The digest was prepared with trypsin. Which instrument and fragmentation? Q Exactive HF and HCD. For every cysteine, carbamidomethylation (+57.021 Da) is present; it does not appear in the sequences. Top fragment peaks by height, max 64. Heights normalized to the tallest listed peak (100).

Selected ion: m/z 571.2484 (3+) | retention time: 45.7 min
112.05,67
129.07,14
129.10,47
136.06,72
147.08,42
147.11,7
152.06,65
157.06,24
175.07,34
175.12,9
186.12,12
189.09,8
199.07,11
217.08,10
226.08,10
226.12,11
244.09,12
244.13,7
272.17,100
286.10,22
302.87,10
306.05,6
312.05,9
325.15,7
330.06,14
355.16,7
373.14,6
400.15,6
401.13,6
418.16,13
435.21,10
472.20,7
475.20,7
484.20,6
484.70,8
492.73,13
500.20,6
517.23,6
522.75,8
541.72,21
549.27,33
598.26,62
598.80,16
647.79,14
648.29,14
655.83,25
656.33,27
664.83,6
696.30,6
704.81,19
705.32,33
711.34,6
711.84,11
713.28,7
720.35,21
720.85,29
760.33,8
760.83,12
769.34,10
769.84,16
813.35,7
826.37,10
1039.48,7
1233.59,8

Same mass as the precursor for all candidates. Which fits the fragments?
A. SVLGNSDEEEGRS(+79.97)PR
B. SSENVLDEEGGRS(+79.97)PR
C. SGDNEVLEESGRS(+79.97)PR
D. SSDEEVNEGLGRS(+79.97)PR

The answer is SSENVLDEEGGRS(+79.97)PR, option B. b and y ions that find a matching peak: 2 for A, 12 for B, 2 for C and 4 for D.

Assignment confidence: 0.99
Annotation: 147.08: a2 | 157.06: b2-H2O | 175.07: b2 | 175.12: y1 | 189.09: internal-SE-CO | 199.07: internal-SE-H2O | 217.08: internal-SE | 226.08: internal-EN-H2O | 244.09: internal-EN | 272.17: y2 | 286.10: b3-H2O | 355.16: y6++ | 373.14: internal-EEGG | 400.15: b4-H2O | 401.13: b4-NH3 | 418.16: b4 | 435.21: y8-H3PO4++ | 475.20: y8-H2O++ | 484.20: y8++ | 492.73: y9-H3PO4++ | 500.20: b5-NH3 | 517.23: b5 | 541.72: y9++ | 549.27: y10-H3PO4++ | 598.26: y10++ | 598.80: y11-H3PO4++ | 647.79: y11++ | 648.29: y11++ M+1 | 655.83: y12-H3PO4++ | 656.33: y12-H3PO4++ M+1 | 696.30: y12-NH3++ | 704.81: y12++ | 720.35: y13-H3PO4++ | 720.85: y13-H3PO4++ M+1 | 760.33: y13-H2O++ | 760.83: y13-H2O++ M+1 | 769.34: y13++ | 769.84: y13++ M+1